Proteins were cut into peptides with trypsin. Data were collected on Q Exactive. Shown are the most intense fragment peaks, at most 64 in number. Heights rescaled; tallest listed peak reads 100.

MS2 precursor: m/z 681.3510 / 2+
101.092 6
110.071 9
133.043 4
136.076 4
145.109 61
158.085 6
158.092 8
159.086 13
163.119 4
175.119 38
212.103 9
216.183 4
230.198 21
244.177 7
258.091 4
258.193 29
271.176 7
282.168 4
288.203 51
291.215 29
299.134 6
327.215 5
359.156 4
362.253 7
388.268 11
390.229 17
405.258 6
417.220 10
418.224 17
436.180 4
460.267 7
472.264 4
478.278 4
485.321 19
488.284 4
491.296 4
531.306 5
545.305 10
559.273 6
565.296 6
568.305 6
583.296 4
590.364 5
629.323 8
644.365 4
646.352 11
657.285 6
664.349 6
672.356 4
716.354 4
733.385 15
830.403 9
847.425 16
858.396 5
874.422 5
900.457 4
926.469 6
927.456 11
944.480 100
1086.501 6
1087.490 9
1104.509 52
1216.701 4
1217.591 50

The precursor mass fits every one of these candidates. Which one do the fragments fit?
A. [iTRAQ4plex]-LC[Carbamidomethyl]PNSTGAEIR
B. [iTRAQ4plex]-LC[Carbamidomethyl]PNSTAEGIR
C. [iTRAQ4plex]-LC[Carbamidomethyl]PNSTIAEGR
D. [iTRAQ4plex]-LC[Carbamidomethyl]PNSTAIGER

[iTRAQ4plex]-LC[Carbamidomethyl]PNSTGAEIR, option A. b and y ions that find a matching peak: 14 for A, 12 for B, 11 for C and 11 for D.

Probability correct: 99%
What each peak is:
175.12	y1
288.20	y2
488.28	y4
545.31	y5
646.35	y6
733.39	y7
847.43	y8
944.48	y9
1104.51	y10
258.19	b1
418.22	b2
629.32	b4
716.35	b5
874.42	b7
158.09	y1-NH3
271.18	y2-NH3
830.40	y8-NH3
926.47	y9-H2O
1086.50	y10-H2O
1087.49	y10-NH3
927.46	b8-H2O
230.20	a1
390.23	a2
212.10	int. PN
258.09	int. C[Carbamidomethyl]P
299.13	int. PNS
359.16	int. TGAE
133.04	imm C(cam)
145.11	whole tag